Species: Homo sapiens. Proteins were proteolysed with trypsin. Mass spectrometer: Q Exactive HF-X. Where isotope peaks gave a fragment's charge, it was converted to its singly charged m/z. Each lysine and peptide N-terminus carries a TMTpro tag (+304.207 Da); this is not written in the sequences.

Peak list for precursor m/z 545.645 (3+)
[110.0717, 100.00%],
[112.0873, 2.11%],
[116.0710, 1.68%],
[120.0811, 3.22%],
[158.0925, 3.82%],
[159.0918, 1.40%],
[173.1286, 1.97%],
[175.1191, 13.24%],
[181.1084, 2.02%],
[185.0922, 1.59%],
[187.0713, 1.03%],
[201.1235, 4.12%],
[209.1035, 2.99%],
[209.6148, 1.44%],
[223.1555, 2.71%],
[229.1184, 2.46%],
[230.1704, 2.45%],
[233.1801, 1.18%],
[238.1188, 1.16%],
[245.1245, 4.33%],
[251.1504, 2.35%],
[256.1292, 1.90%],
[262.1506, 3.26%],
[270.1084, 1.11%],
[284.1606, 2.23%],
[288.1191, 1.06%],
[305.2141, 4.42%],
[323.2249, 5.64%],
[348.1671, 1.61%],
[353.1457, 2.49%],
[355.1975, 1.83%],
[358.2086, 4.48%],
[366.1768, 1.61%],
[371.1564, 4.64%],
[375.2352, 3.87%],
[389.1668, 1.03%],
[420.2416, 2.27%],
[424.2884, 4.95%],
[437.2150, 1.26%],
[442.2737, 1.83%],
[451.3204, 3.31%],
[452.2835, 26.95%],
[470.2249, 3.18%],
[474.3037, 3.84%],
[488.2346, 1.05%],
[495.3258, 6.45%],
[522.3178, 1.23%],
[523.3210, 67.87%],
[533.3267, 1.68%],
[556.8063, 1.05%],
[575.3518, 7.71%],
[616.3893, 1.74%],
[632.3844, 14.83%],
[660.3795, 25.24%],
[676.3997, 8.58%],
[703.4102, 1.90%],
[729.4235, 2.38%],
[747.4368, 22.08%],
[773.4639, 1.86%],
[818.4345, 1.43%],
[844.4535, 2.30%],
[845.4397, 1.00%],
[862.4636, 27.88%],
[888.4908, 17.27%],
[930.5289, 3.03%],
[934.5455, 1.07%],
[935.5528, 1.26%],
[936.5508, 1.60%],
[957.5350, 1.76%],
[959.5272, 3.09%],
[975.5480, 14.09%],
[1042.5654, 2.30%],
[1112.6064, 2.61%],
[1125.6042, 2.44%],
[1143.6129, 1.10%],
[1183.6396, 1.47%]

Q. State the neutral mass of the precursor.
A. Evaluating 3 × (m/z − 1.00728) gives 1633.913 Da.

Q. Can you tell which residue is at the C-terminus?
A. That is arginine (R).

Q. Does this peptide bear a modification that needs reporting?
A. No, none.

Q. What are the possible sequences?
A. FAHLDATTVLSR
Confidence: 99%

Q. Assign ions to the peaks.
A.
- immonium H, 110.0717
- b2, 523.3210
- y8, 862.4636
- b1, 452.2835
- b3, 660.3795
- y7, 747.4368
- b5, 888.4908
- a3, 632.3844
- y9, 975.5480
- y1, 175.1191
- y6, 676.3997
- y5, 575.3518
- a2, 495.3258
- a1, 424.2884
- y3-17, 358.2086
- cleaved tag, 305.2141
- y2-17, 245.1245
- internal TV, 201.1235
- y3, 375.2352
- y4, 474.3037
- y1-17, 158.0925
- y2, 262.1506
- immonium F, 120.0811
- b6, 959.5272
- internal AH, 209.1035
- internal HL-28, 223.1555
- y10, 1112.6064
- internal LD, 229.1184
- y7-18, 729.4235
- internal HL, 251.1504
- y8-18, 844.4535
- b7-18, 1042.5654
- immonium R-17, 112.0873
- internal AH-28, 181.1084
- internal TV-28, 173.1286
- b4, 773.4639
- y9-18, 957.5350
- internal HLD, 366.1768
- y11, 1183.6396
- internal AHLD, 437.2150
- internal DAT-18, 270.1084
- b8-18, 1143.6129
- internal DAT, 288.1191
- y10^2, 556.8063
- internal DA, 187.0713
- internal DATT, 389.1668
- y8-17, 845.4397

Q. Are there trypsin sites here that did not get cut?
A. None were missed.

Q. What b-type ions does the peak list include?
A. b1, b2, b3, b4, b5 and b6.

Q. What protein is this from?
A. ATP synthase F(1) complex subunit beta, mitochondrial (ATP5F1B, P06576), residues 376 to 387.

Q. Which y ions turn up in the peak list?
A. y1, y2, y3, y4, y5, y6, y7, y8, y9, y10 and y11.